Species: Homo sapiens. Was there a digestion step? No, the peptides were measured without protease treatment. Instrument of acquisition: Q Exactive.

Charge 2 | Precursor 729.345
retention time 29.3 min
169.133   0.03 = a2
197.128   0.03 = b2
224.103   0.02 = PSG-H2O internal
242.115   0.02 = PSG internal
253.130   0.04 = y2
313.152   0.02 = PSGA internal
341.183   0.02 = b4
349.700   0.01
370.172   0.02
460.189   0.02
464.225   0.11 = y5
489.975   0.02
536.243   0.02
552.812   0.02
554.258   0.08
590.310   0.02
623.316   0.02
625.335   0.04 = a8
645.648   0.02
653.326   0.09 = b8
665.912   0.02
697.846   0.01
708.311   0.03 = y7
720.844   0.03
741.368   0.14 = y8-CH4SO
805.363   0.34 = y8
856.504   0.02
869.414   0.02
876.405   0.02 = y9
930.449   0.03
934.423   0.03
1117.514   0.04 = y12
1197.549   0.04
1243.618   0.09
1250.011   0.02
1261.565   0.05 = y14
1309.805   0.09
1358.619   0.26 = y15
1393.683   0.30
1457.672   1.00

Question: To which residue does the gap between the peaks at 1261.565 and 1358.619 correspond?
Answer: Between the peaks lies a gap of 97.054, matching proline (P), for which the residue mass is 97.053.

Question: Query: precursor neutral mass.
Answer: 1456.675 Da; that is (m/z − 1.00728) times 2.

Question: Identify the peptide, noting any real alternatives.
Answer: VPSGPSGAPPM[+15.9949]PGGPH - almost certain, 99%

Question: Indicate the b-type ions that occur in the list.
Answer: b2, b4 and b8.